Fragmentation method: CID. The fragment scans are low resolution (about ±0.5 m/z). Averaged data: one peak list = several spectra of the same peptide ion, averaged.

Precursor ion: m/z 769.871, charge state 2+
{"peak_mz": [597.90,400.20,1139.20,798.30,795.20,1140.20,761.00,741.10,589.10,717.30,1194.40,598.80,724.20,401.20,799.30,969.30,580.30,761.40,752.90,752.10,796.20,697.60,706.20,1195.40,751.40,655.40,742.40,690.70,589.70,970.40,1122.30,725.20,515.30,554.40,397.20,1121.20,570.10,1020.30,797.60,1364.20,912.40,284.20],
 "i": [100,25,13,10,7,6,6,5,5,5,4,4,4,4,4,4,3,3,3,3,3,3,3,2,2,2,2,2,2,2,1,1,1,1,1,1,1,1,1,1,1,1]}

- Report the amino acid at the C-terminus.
  Arginine (R)

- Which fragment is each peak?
  400.20 is y3; 798.30 is y6; 969.30 is y8; 1194.40 is y10; 597.90 is y10²⁺; 655.40 is y11²⁺; 570.10 is b6; 741.10 is b8; 1139.20 is b11; 724.20 is b8-NH3; 1122.30 is b11-NH3; 401.20 is y3+i; 725.20 is b8-NH3+i; 799.30 is y6+i; 970.40 is y8+i; 1140.20 is b11+i; 1195.40 is y10+i

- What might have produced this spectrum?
  1) ASADPQGNPWDPKR	99%